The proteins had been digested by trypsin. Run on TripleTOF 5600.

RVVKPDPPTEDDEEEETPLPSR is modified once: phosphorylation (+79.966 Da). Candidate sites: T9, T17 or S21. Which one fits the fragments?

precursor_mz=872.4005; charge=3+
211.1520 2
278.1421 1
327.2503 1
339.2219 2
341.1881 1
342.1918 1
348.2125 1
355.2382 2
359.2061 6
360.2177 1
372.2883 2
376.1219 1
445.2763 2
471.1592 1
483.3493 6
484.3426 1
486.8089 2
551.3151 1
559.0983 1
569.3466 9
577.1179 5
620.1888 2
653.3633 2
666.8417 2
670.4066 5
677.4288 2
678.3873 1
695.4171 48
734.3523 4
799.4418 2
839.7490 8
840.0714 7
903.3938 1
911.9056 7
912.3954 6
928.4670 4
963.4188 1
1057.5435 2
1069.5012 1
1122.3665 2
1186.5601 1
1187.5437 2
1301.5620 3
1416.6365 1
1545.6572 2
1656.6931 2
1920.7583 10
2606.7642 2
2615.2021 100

Modification site T9, peptide RVVKPDPPT[+79.9663]EDDEEEETPLPSR. For y7 at 799.4418, y8 at 928.4670 and y11 at 1301.5620, T9 gives a match and placement on T17 gives none. T9 fits y3 at 359.2061, y5 at 569.3466 and y8 at 928.4670; the alternative, S21, fails to.

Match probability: 0.99
Assignments: 359.2061 -> y3 | 569.3466 -> y5 | 799.4418 -> y7 | 928.4670 -> y8 | 1186.5601 -> y10 | 1301.5620 -> y11 | 1416.6365 -> y12 | 1545.6572 -> y13 | 1920.7583 -> y16 | 355.2382 -> b3 | 483.3493 -> b4 | 695.4171 -> b6 | 348.2125 -> b6++ | 341.1881 -> y3-H2O | 653.3633 -> y6-NH3 | 911.9056 -> y16-H3PO4++ | 678.3873 -> b6-NH3 | 551.3151 -> b10-H3PO4++ | 327.2503 -> a3 | 839.7490 -> precursor-H3PO4+++ | 2615.2021 -> precursor